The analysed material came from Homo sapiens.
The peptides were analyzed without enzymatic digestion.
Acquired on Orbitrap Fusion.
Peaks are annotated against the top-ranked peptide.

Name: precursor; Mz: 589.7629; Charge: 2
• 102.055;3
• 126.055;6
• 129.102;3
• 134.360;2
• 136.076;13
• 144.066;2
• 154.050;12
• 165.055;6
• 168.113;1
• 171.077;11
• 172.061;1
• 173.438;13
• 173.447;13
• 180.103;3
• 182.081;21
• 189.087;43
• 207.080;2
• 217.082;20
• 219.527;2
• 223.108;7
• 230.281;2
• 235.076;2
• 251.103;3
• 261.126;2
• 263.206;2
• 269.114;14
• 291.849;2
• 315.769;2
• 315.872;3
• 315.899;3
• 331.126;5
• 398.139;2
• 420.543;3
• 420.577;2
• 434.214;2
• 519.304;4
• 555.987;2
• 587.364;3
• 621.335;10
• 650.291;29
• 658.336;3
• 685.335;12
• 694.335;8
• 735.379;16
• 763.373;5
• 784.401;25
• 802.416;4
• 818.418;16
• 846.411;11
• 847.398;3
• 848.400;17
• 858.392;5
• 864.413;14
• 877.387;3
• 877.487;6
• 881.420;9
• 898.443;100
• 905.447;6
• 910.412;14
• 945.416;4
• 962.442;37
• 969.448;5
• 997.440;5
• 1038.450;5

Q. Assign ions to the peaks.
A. y1 182.081; y2 269.114; y5 685.335; y6 848.400; y7 962.442; b2 217.082; b3 331.126; b5 650.291; b6 763.373; b7 910.412; b8 997.440; y2-H2O 251.103; y3-H2O 398.139; y5-CH4SO 621.335; y6-CH4SO 784.401; y7-CH4SO 898.443; y7-NH3 945.416; b7-CH4SO 846.411; a2 189.087; a6 735.379; a8 969.448; int. NYR 434.214; imm(E) 102.055; imm(Y) 136.076

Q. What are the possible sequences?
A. SENYRIM[Oxidation]SY
Confidence in the match: 0.99
Other possibilities: nothing close

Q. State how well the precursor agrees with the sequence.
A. By calculation the m/z is 589.7610, which means an error of +3.3 ppm.

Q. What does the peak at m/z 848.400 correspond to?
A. m/z 848.400 corresponds to y6, i.e. the last 6 residues (YRIMSY), charge 1+.

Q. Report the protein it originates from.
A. Wee1-like protein kinase (WEE1, P30291), residues 389 to 397.

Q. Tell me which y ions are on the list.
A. y1, y2, y5, y6 and y7.